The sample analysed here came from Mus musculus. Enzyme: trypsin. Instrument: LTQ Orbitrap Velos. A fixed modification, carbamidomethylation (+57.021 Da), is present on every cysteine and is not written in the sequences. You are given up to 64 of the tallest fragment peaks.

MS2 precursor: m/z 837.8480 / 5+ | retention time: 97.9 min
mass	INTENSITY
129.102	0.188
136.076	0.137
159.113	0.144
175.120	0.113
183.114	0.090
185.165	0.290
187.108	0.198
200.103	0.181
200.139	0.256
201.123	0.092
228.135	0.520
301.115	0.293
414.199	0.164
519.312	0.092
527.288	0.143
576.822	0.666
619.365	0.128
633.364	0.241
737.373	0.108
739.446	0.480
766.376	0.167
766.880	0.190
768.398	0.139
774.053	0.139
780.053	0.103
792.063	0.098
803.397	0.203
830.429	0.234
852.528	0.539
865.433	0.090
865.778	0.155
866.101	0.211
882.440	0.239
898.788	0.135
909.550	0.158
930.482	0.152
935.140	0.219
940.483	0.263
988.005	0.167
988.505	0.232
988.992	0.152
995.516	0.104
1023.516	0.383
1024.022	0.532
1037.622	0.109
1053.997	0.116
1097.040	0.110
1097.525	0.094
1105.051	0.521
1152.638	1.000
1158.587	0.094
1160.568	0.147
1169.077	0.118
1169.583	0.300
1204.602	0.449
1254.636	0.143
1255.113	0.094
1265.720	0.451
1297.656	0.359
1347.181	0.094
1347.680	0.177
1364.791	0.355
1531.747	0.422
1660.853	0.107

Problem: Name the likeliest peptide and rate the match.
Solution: VIQRLEIGQDLVQVSVAQYADTVKPEFYLNSYTNKR
Chance of being right: 0.99

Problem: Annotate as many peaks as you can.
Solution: 136.08 -> Y immonium, 159.11 -> int(VS-CO), 175.12 -> y1, 183.11 -> int(TV-H2O), 185.17 -> a2, 187.11 -> int(VS), 200.10 -> int(AQ), 200.14 -> int(VQ-CO), 201.12 -> int(TV), 228.14 -> int(VQ), 301.12 -> int(GQD), 414.20 -> int(IGQD), 519.31 -> b9 2+, 576.82 -> b10 2+, 633.36 -> b11 2+, 739.45 -> b6, 766.38 -> y12 2+, 766.88 -> y12 2+ 13C, 768.40 -> y6, 803.40 -> y20 3+, 830.43 -> y13 2+, 852.53 -> b7, 865.43 -> y22 3+, 882.44 -> y7, 909.55 -> b8, 930.48 -> y15 2+, 988.01 -> y16 2+, 988.51 -> y16 2+ 13C, 995.52 -> y8, 1023.52 -> y17 2+, 1024.02 -> y17 2+ 13C, 1037.62 -> b9, 1105.05 -> y18 2+, 1152.64 -> b10, 1158.59 -> y9, 1160.57 -> y19-NH3 2+, 1169.08 -> y19 2+, 1169.58 -> y19 2+ 13C, 1204.60 -> y20 2+, 1265.72 -> b11, 1297.66 -> y22 2+, 1347.18 -> y23 2+, 1347.68 -> y23 2+ 13C, 1364.79 -> b12, 1531.75 -> y12

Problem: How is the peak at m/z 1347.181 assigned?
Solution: m/z 1347.181 is assigned as y23 2+, that is, the last 23 residues (VSVAQYADTVKPEFYLNSYTNKR), charge 2+.

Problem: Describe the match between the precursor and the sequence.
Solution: The calculated m/z is 837.8454, so the error is +3.1 ppm.

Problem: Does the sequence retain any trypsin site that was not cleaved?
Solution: Missed cleavages: 2; C-terminal to R4 and K35.

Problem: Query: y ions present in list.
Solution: y1, y6, y7, y8, y9, y12, y13, y15, y16, y17, y18, y19, y20, y22 and y23.